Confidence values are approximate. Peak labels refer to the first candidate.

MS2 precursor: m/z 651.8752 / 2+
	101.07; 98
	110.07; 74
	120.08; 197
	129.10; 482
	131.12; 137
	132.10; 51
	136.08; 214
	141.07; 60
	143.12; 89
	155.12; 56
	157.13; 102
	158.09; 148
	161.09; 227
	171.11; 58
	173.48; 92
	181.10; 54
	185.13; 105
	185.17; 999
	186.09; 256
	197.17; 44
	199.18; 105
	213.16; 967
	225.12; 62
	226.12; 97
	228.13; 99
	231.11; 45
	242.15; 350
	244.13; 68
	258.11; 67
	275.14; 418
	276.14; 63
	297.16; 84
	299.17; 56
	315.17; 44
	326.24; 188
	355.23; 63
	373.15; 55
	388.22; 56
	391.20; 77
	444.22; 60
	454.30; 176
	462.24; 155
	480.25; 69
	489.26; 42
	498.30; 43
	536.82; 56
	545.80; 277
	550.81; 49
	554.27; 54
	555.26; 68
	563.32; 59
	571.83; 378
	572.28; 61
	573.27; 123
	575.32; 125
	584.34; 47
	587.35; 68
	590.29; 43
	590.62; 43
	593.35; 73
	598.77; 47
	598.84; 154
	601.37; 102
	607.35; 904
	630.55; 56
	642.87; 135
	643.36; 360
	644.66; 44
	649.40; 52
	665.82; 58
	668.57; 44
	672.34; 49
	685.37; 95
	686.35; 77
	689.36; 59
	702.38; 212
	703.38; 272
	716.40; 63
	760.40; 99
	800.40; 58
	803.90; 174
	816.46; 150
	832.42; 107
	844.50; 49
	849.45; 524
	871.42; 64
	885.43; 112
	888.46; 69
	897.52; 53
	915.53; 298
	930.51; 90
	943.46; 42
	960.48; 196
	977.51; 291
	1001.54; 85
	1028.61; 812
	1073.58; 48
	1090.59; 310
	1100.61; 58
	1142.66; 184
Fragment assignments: 101.07 (Imm-Q) | 120.08 (Imm-F) | 157.13 (int(AI-CO)) | 158.09 (int(NA-CO)) | 161.09 (y2) | 185.13 (int(AI)) | 185.17 (a2) | 186.09 (int(NA)) | 213.16 (b2) | 228.13 (int(IN)) | 242.15 (int(LQ)) | 244.13 (int(DK)) | 258.11 (y3-NH3) | 275.14 (y3) | 276.14 (int(QF)) | 299.17 (int(AIN)) | 315.17 (int(DKA)) | 326.24 (b3) | 355.23 (int(LLQ)) | 388.22 (y4) | 391.20 (int(FDK)) | 454.30 (b4) | 462.24 (int(FDKA)) | 480.25 (y9-H2O++) | 489.26 (y9++) | 545.80 (y10++) | 563.32 (b10-NH3++) | 571.83 (b10++) | 584.34 (b5-NH3) | 587.35 (y6) | 598.84 (b11-NH3++) | 601.37 (b5) | 607.35 (b11++) | 642.87 (prec-H2O++) | 643.36 (prec-NH3++) | 702.38 (y7) | 716.40 (b6) | 832.42 (y8-NH3) | 844.50 (b7) | 849.45 (y8) | 897.52 (b8-H2O) | 915.53 (b8) | 960.48 (y9-NH3) | 977.51 (y9) | 1028.61 (b9) | 1090.59 (y10) | 1142.66 (b10)
Candidates:
- VLLQFDKAINAA (confidence 99%)
Chemical formula: C60H99N15O17; Calculated monoisotopic mass: 1301.7343 Da; Matched intensity: 70%; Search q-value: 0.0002; From protein: Transcription initiation factor IIA subunit 2 (GTF2A2, P52657); Protein positions: 36-47; Organism: Homo sapiens; Neutral mass: 1301.736 Da

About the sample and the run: This sample is of Homo sapiens origin. Conditions of this sample: run type: fraction series; strain: SK-N-MC expressing HLA-A*02:01; material: cells; health: Ewing sarcoma; treatment: interferon gamma; dose: 100 IU/mL; time: 24 h; extract: HLA class I peptides (bb7.2 immunoprecipitation); fraction: 4. Undigested sample; no protease applied. The peptide ions were fragmented by HCD; the mass spectrometer was Orbitrap Fusion.